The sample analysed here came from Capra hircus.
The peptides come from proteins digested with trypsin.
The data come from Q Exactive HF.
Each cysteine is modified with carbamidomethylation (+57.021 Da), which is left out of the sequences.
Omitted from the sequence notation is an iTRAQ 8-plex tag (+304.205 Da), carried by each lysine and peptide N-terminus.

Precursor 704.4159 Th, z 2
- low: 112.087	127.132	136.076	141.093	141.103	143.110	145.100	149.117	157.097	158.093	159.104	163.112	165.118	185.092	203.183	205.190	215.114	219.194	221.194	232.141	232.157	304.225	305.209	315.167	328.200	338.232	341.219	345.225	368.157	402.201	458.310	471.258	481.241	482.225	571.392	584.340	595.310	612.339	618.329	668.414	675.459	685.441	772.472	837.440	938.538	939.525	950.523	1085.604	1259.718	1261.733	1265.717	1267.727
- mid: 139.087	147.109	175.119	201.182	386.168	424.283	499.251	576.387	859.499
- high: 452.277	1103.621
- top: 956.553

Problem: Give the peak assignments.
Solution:
y1+ +R 175.119
y2+ +G 232.141
y3+ +L 345.225
y4+ +L 458.310
y5+ +L 571.392
y6+ +N 685.441
y7+ +S 772.472
y8+ +S 859.499
y9+ +P 956.553
b1+ +F 452.277
b5+ 837.440
b6+ +L 950.523
y1-NH3+ 158.093
y2-NH3+ 215.114
y3-NH3+ 328.200
y6-NH3+ 668.414
y9-H2O+ 938.538
y9-NH3+ 939.525
a1+ 424.283
internal PS-CO 157.097
internal PS 185.092
internal SNL 315.167
internal NLL 341.219
internal PSSN 386.168
internal SSNL 402.201
internal PSSNL 499.251
internal PSSNLL 612.339
immonium R-NH3 112.087

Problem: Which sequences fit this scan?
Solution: FPSSNLLLGR
P(correct): 99%

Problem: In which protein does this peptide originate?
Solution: Starch-binding domain-containing protein 1 (STBD1, A0A452EA11), residues 163 to 172 (not unique: other genes encoding it, 1).

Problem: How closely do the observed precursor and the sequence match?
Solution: The deviation from the calculated m/z of 704.4167 is -1.1 ppm.